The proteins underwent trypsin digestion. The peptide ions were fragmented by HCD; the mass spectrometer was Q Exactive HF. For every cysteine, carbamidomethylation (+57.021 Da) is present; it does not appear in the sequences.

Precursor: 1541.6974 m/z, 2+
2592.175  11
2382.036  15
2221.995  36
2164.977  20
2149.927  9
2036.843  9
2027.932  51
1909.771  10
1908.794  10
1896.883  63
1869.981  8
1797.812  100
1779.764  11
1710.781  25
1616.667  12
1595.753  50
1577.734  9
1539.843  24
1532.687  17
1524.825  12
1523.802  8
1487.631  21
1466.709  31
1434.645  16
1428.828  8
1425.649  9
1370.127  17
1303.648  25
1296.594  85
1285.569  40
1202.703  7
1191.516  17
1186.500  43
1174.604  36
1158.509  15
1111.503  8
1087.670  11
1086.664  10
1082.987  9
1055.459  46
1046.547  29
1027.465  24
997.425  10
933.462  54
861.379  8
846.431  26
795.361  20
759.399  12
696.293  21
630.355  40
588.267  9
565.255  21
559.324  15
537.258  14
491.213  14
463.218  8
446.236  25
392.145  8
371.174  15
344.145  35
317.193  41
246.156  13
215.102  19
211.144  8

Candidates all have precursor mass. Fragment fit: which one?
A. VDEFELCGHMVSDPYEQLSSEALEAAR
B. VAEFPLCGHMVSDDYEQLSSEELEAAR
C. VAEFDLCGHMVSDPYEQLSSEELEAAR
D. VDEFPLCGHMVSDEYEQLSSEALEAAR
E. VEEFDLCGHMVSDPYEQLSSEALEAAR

D, peptide VDEFPLCGHMVSDEYEQLSSEALEAAR. Ion matches (b and y): 24 for A, 5 for B, 6 for C, 39 for D and 17 for E.

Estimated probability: 99%
Interpreted peaks:
m/z 211.144: internal PL
m/z 215.102: b2
m/z 246.156: y2
m/z 317.193: y3
m/z 344.145: b3
m/z 371.174: internal PLC
m/z 392.145: internal DEF
m/z 446.236: y4
m/z 463.218: a4
m/z 491.213: b4
m/z 559.324: y5
m/z 565.255: internal PLCGH
m/z 588.267: b5
m/z 630.355: y6
m/z 696.293: internal PLCGHM
m/z 759.399: y7
m/z 846.431: y8
m/z 861.379: b7
m/z 933.462: y9
m/z 1027.465: a9
m/z 1046.547: y10
m/z 1055.459: b9
m/z 1082.987: y19 2+
m/z 1111.503: y20 2+
m/z 1158.509: a10
m/z 1174.604: y11
m/z 1186.500: b10
m/z 1191.516: y21 2+
m/z 1285.569: b11
m/z 1296.594: y23 2+
m/z 1303.648: y12
m/z 1370.127: y24 2+
m/z 1425.649: y25-H2O 2+
m/z 1434.645: y25 2+
m/z 1466.709: y13
m/z 1487.631: b13
m/z 1532.687: prec-H2O 2+
m/z 1577.734: y14-H2O
m/z 1595.753: y14
m/z 1616.667: b14
m/z 1710.781: y15
m/z 1797.812: y16
m/z 1896.883: y17
m/z 2027.932: y18
m/z 2036.843: b17
m/z 2149.927: b18
m/z 2164.977: y19
m/z 2221.995: y20
m/z 2382.036: y21
m/z 2592.175: y23